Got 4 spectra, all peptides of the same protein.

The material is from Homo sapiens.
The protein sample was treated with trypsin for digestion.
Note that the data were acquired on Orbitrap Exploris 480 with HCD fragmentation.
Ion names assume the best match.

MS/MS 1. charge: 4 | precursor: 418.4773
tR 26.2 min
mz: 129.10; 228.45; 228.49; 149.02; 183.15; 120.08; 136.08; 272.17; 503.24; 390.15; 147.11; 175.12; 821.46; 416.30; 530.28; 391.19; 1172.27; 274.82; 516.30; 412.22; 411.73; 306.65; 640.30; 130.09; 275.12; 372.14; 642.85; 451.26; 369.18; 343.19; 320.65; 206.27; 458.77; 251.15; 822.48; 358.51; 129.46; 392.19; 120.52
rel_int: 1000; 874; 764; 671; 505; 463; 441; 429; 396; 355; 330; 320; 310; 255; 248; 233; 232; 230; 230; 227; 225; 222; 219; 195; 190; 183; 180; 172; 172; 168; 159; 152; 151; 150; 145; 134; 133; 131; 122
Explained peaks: 129.10 -> y1-18; 136.08 -> Y immonium; 503.24 -> b4; 390.15 -> b3; 147.11 -> y1; 821.46 -> y6; 416.30 -> y3; 516.30 -> y8^2; 640.30 -> b5; 130.09 -> y1-17; 275.12 -> b2; 372.14 -> b3-18; 369.18 -> b6^2; 320.65 -> b5^2
First choice: HHDIHPINQYLRK
ID confidence: 99%

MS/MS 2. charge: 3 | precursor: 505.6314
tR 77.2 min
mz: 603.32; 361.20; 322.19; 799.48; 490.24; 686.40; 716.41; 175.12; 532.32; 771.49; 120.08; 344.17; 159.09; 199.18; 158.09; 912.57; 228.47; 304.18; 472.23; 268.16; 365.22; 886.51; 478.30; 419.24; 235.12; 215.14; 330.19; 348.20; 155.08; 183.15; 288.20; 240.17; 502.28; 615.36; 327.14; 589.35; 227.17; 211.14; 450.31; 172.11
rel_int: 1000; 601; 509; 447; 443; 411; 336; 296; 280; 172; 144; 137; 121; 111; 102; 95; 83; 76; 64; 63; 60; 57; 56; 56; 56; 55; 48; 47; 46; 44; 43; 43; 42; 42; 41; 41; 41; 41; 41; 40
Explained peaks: 603.32 -> y4; 361.20 -> y2; 322.19 -> b3; 799.48 -> b8; 490.24 -> y3; 686.40 -> b7; 716.41 -> y5; 175.12 -> y1; 532.32 -> b5; 771.49 -> a8; 344.17 -> y2-17; 159.09 -> W immonium; 199.18 -> int LI-28; 158.09 -> y1-17; 912.57 -> b9; 304.18 -> b3-18; 472.23 -> y3-18; 268.16 -> int LPG; 365.22 -> int PLPG; 886.51 -> y7; 478.30 -> int PLPGL; 419.24 -> b4; 235.12 -> int HP; 348.20 -> int LHP; 155.08 -> int PG; 183.15 -> int PL-28; 227.17 -> int LI; 211.14 -> int PL
First choice: ALHPLPGLILEWR
ID confidence: 99%

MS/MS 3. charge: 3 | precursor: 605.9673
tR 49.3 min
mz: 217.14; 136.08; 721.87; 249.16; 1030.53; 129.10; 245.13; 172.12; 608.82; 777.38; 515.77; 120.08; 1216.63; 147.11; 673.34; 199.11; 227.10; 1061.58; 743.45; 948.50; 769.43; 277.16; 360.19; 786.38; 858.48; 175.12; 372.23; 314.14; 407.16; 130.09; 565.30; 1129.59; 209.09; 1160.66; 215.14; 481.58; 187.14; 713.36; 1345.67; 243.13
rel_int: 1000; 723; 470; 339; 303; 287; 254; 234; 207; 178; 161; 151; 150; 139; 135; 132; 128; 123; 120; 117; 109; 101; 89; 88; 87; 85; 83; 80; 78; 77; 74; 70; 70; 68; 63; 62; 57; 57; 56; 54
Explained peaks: 217.14 -> a2; 721.87 -> y13^2; 1030.53 -> y9; 129.10 -> y1-18; 245.13 -> b2; 608.82 -> y11^2; 777.38 -> y14-18^2; 515.77 -> y9^2; 1216.63 -> y11; 147.11 -> y1; 673.34 -> y12^2; 199.11 -> int EP-28; 227.10 -> int EP; 743.45 -> y6; 858.48 -> y7; 372.23 -> y6^2; 314.14 -> int PES; 130.09 -> y1-17; 565.30 -> y10^2; 1129.59 -> y10; 209.09 -> int EP-18; 215.14 -> int IE-28; 481.58 -> y13^3; 713.36 -> y13-17^2; 1345.67 -> y12; 243.13 -> int IE
First choice: MIEPESVGDDLRQQAK
ID confidence: 99%

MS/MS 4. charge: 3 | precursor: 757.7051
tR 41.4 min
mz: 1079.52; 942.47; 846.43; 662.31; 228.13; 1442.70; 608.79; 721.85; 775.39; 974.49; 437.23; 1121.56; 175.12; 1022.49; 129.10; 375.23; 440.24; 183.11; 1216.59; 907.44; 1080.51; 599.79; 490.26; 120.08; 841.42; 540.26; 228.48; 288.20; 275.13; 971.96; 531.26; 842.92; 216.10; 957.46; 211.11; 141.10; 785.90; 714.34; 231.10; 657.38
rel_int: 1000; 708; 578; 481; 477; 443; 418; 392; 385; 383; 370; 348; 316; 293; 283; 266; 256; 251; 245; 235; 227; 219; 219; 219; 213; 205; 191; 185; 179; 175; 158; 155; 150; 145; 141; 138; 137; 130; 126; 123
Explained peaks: 846.43 -> y8; 662.31 -> y6; 228.13 -> b2; 1442.70 -> y13; 721.85 -> y13^2; 775.39 -> y7; 974.49 -> y9; 1121.56 -> y10; 175.12 -> y1; 1022.49 -> y18^2; 375.23 -> y3; 907.44 -> y16^2; 490.26 -> y4; 120.08 -> F immonium; 971.96 -> y17^2; 842.92 -> y15^2; 216.10 -> int NT; 957.46 -> y9-17; 211.11 -> b2-17; 785.90 -> y14^2; 231.10 -> int TE
First choice: LNTEENKPSHFQALGDDISR
ID confidence: 99%

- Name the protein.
  DNA polymerase theta (POLQ, O75417).